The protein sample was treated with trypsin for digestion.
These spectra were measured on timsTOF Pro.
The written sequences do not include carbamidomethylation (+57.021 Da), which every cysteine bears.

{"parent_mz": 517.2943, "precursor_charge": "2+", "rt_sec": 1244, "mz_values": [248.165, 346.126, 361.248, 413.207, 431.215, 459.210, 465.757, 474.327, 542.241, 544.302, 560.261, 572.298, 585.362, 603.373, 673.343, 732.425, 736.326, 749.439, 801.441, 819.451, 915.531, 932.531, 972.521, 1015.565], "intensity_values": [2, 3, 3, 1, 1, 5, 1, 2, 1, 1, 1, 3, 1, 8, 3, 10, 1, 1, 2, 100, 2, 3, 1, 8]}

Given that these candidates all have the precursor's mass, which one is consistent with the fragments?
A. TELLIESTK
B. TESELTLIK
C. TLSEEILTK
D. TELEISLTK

C
Matching the b and y ions to the spectrum gives 2 for A, 3 for B, 10 for C and 4 for D.

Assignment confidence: 99%
Peak annotations:
- y2, 248.165
- internal SEE, 346.126
- y3, 361.248
- b4-H2O, 413.207
- b4, 431.215
- internal LSEE, 459.210
- y4, 474.327
- b5-H2O, 542.241
- b5, 560.261
- y5-H2O, 585.362
- y5, 603.373
- b6, 673.343
- y6, 732.425
- y7-H2O, 801.441
- y7, 819.451
- y8, 932.531